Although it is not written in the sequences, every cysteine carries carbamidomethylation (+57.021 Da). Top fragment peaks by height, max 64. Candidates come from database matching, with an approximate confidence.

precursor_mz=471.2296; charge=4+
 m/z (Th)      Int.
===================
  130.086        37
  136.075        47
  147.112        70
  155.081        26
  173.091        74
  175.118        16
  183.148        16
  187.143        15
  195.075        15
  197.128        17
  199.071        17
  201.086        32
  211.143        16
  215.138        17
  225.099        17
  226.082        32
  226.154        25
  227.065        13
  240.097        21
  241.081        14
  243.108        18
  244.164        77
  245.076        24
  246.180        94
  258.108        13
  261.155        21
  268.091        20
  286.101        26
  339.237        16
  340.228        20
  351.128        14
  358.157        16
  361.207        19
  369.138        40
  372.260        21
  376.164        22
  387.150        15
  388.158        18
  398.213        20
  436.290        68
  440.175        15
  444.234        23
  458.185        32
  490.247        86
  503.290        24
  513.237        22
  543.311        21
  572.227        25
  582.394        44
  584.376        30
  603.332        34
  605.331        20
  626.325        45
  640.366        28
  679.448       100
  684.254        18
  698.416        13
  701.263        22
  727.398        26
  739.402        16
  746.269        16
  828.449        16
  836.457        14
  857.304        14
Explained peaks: y1 +K = 147.112, y2 +P = 244.164, y3 +K = 372.260, y5 +PI = 582.394, y6 +P = 679.448, y6^2 = 340.228, b2 +AE = 201.086, b4 +EQ = 458.185, y1-NH3 = 130.086, y2-H2O = 226.154, b4-H2O = 440.175, a2 = 173.091, internal PIK = 339.237, internal EEQ-H2O = 369.138, internal EEQ = 387.150, internal SHY = 388.158, internal PPIK = 436.290, imm Y = 136.075
Proposed sequence: AEEQDNESHYPPIKPK
Assignment confidence: 0.90
Mods: none
Molecular formula: C82H124N22O29
Mass error: -0.6 ppm
Intensity explained: 41%
Bond coverage: 7 of 15
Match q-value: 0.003
Measured neutral mass: 1880.889 Da

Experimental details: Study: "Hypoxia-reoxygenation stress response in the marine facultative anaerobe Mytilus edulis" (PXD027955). organism=Mytilus edulis. Sample conditions: material: digestive gland mitochondria; extract: phosphoprotein enrichment; treatment: normoxic control. The peptides come from proteins digested with trypsin. Acquired on Q Exactive.